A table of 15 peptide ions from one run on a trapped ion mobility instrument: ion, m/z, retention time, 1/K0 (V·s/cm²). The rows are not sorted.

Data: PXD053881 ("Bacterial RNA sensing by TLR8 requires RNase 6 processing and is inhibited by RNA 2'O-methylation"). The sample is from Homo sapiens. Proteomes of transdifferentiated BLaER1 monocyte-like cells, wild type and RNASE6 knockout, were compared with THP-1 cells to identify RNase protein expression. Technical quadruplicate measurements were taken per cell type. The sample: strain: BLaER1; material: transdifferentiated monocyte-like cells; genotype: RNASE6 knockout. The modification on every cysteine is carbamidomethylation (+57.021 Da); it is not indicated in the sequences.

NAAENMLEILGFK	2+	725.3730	89.8	0.971
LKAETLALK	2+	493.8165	21.4	0.852
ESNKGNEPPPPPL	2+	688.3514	26.8	0.949
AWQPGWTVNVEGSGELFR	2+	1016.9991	82.3	1.151
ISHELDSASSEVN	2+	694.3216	20.1	0.957
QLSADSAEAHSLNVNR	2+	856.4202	25.7	1.075
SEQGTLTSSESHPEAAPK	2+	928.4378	11.7	1.148
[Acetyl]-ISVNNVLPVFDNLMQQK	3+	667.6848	91.9	0.910
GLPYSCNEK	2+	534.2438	15.3	0.856
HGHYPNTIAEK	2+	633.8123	6.6	0.915
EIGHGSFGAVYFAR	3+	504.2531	52.3	0.812
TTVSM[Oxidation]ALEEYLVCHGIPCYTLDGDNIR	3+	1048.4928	87.8	1.039
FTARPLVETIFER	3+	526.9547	70.5	0.786
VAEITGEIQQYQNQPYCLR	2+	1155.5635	66.3	1.201
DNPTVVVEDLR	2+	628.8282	53.6	0.919